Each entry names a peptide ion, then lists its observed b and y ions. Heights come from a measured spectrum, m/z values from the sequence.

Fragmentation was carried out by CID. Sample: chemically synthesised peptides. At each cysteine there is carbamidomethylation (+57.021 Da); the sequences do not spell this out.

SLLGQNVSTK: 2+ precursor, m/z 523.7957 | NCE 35
147.113	1	y1
201.123	38	b2
248.160	8	y2
314.207	18	b3
335.193	21	y3
367.196	3	y7 2+
371.229	8	b4
423.738	100	y8 2+
434.261	8	y4
480.280	18	y9 2+
499.287	9	b5
548.304	13	y5
613.330	5	b6
676.362	16	y6
712.399	14	b7
733.384	77	y7
799.431	3	b8
846.468	80	y8
900.479	19	b9
959.552	1	y9

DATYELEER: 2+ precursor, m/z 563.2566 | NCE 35
175.119	4	y1
187.071	9	b2
288.119	30	b3
304.162	22	y2
338.169	1	y5 2+
419.701	4	y6 2+
433.204	78	y3
451.182	10	b4
470.225	96	y7 2+
505.743	6	y8 2+
546.288	54	y4
580.225	17	b5
675.331	100	y5
693.309	22	b6
822.352	12	b7
838.394	92	y6
939.442	44	y7
951.394	7	b8
1010.479	1	y8

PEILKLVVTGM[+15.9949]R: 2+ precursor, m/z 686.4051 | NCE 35
227.103	28	b2
322.154	3	y2
339.684	3	y6 2+
340.187	44	b3
379.176	13	y3
396.226	2	y7 2+
397.263	1	b7 2+
453.271	40	b4
460.273	8	y8 2+
480.223	28	y4
497.321	3	b9 2+
525.832	2	b10 2+
573.357	37	y10 2+
579.292	50	y5
581.366	39	b5
599.349	3	b11 2+
637.879	12	y11 2+
678.360	73	y6
694.450	21	b6
791.444	100	y7
793.518	40	b7
892.587	26	b8
919.539	52	y8
993.634	20	b9
1032.623	26	y9
1050.656	4	b10
1145.708	11	y10
1197.691	7	b11
1274.750	1	y11